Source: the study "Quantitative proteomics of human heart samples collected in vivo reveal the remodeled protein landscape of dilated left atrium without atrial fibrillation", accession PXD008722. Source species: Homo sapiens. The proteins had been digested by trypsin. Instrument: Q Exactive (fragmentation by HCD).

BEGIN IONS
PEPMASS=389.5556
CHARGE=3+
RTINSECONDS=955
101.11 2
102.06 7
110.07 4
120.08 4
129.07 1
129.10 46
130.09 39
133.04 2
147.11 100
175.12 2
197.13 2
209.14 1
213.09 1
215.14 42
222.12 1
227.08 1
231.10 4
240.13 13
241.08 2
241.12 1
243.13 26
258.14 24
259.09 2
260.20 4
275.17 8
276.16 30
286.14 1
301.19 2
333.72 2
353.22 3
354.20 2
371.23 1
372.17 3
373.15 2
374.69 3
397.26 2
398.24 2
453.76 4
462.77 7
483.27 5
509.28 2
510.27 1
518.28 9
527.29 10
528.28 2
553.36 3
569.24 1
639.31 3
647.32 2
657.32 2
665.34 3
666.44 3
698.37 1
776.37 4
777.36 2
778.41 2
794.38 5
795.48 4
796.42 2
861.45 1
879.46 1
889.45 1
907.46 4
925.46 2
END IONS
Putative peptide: LEEEIRHLK
Reliability: secure
Calculated monoisotopic mass: 1165.6455 Da
Mass error: -0.5 ppm
Intensity explained: 69%
Bond coverage: 8 of 8
From protein: Desmin (DES, P17661)
Residues: 370-378
Protein's organism: Homo sapiens
Marked peaks: imm. K = 101.11, imm. E = 102.06, imm. H = 110.07, y1-18 = 129.10, y1-17 = 130.09, y1 = 147.11, a2 = 215.14, int(EE-28) = 231.10, int(EE-18) = 241.08, b2 = 243.13, int(EE) = 259.09, y2 = 260.20, y5^2 = 333.72, y3 = 397.26, y6^2 = 398.24, y7-18^2 = 453.76, y7^2 = 462.77, y8-18^2 = 518.28, y8^2 = 527.29, int(EEIR) = 528.28, y4 = 553.36, y5 = 666.44, y6 = 795.48, a7 = 879.46, b7-18 = 889.45, b7 = 907.46